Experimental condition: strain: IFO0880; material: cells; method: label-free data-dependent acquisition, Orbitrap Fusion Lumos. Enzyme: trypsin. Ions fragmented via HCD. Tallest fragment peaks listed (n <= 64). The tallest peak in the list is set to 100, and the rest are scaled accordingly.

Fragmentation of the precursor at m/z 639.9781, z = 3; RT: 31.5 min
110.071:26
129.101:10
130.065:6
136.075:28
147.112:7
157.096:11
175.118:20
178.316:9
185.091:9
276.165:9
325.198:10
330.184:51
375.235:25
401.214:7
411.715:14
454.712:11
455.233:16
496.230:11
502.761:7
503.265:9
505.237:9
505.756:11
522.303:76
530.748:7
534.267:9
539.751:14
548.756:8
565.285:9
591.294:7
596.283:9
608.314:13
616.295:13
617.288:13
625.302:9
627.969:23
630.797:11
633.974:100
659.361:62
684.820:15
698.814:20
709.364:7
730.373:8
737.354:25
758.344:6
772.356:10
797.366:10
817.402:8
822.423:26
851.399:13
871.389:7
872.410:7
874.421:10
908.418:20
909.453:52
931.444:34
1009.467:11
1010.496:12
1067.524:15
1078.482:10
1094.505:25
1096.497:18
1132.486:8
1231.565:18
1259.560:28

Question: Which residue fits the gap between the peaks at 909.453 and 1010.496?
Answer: The residue mass of threonine (T) is 101.048, which matches the gap of 101.043.

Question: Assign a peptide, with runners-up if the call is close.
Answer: APRPGEENGTSYHFVTR, 0.99

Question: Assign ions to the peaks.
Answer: 175.118 y1, 276.165 y2, 375.235 y3, 522.303 y4, 659.361 y5, 330.184 y5 2+, 822.423 y6, 411.715 y6 2+, 909.453 y7, 455.233 y7 2+, 1010.496 y8, 505.756 y8 2+, 1067.524 y9, 534.267 y9 2+, 591.294 y10 2+, 797.366 y14 2+, 616.295 y16 3+, 325.198 b3, 608.314 b6, 737.354 b7, 851.399 b8, 908.418 b9, 454.712 b9 2+, 1009.467 b10, 505.237 b10 2+, 1096.497 b11, 548.756 b11 2+, 1259.560 b12, 698.814 b13 2+, 772.356 b14 2+, 872.410 b16 2+, 496.230 b10-H2O 2+, 1078.482 b11-H2O, 539.751 b11-H2O 2+, 709.364 a7, 1231.565 a12, 633.974 prec-H2O 3+, 110.071 Imm-H, 136.075 Imm-Y